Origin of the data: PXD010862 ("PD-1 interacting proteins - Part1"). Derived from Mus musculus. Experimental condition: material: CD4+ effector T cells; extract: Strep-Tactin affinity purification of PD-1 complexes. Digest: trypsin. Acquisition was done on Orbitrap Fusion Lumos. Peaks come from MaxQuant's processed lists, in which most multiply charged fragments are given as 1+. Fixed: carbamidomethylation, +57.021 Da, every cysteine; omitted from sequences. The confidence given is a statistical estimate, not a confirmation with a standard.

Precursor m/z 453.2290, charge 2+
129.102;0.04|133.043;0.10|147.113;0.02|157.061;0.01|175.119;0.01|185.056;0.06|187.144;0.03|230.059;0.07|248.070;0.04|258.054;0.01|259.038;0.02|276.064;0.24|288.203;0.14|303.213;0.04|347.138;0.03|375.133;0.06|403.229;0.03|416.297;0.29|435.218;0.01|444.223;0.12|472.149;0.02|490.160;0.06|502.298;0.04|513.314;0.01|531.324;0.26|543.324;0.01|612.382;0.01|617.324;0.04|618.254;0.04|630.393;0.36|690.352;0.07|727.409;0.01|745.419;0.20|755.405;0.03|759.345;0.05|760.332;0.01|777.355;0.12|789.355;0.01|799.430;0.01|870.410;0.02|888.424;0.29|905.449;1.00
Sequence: CDVDIRK (99%)
Modified residues: only the fixed ones; Monoisotopic mass: 904.4437 Da; Mass error: -0.2 ppm; Share of listed intensity explained: 73%; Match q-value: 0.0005; Order not fixed by the main ion series: none
Ions assigned:
129.102;0.04 <y1-H2O>|133.043;0.10 <a1>|147.113;0.02 <y1>|157.061;0.01 <none>|175.119;0.01 <none>|185.056;0.06 <none>|187.144;0.03 <none>|230.059;0.07 <none>|248.070;0.04 <a2>|258.054;0.01 <b2-H2O>|259.038;0.02 <none>|276.064;0.24 <b2>|288.203;0.14 <none>|303.213;0.04 <y2>|347.138;0.03 <a3>|375.133;0.06 <b3>|403.229;0.03 <none>|416.297;0.29 <y3>|435.218;0.01 <none>|444.223;0.12 <prec-H2O++>|472.149;0.02 <b4-H2O>|490.160;0.06 <b4>|502.298;0.04 <none>|513.314;0.01 <y4-H2O>|531.324;0.26 <y4>|543.324;0.01 <none>|612.382;0.01 <y5-H2O>|617.324;0.04 <none>|618.254;0.04 <none>|630.393;0.36 <y5>|690.352;0.07 <none>|727.409;0.01 <y6-H2O>|745.419;0.20 <y6>|755.405;0.03 <none>|759.345;0.05 <b6>|760.332;0.01 <none>|777.355;0.12 <none>|789.355;0.01 <none>|799.430;0.01 <none>|870.410;0.02 <none>|888.424;0.29 <none>|905.449;1.00 <prec>